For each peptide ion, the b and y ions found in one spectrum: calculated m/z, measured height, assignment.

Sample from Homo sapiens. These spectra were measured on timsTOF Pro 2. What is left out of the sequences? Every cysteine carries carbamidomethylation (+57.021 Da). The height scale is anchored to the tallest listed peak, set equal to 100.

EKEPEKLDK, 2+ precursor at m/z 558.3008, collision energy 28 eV
262.140 (22) y2
375.224 (59) y3
387.187 (33) b3
484.240 (37) b4
503.319 (40) y4
632.361 (31) y5
729.414 (44) y6
741.378 (45) b6
854.462 (24) b7
858.457 (100) y7
969.489 (35) b8

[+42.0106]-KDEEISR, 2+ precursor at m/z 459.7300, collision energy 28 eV
262.151 (6) y2
286.140 (10) b2
375.235 (20) y3
415.182 (5) b3
504.278 (26) y4
544.225 (5) b4
633.320 (42) y5
657.309 (3) b5
748.347 (100) y6

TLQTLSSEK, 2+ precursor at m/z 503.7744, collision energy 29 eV
215.139 (3) b2
276.155 (6) y2
343.198 (14) b3
363.187 (5) y3
444.245 (4) b4
450.219 (26) y4
557.329 (1) b5
563.304 (20) y5
644.361 (2) b6
664.351 (57) y6
792.410 (100) y7
860.436 (1) b8
905.494 (5) y8

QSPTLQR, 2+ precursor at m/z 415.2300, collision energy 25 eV
216.098 (7) b2
303.178 (9) y2
313.151 (9) b3
416.262 (13) y3
517.309 (57) y4
527.282 (11) b5
614.362 (100) y5
655.341 (5) b6
701.394 (14) y6

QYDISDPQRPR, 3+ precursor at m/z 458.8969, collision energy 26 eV
272.172 (17) y2
292.129 (19) b2
327.196 (100) y5^2
384.709 (21) y6^2
428.225 (30) y7^2
484.767 (45) y8^2
520.240 (10) b4
542.281 (58) y9^2
556.331 (5) y4
600.786 (12) b10^2
623.812 (34) y10^2
653.384 (15) y5
722.299 (10) b6
768.411 (13) y6
855.443 (7) y7

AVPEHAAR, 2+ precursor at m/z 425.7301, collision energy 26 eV
246.156 (20) y2
317.193 (15) y3
454.252 (21) y4
534.267 (15) b5
583.295 (44) y5
676.341 (11) b7
680.347 (100) y6
779.416 (13) y7

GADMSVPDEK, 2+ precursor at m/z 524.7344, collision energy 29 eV
244.093 (29) b3
276.155 (15) y2
375.133 (8) b4
391.182 (8) y3
462.165 (7) b5
488.235 (100) y4
561.234 (10) b6
587.304 (35) y5
674.336 (73) y6
805.376 (23) y7
902.356 (8) b9
920.403 (4) y8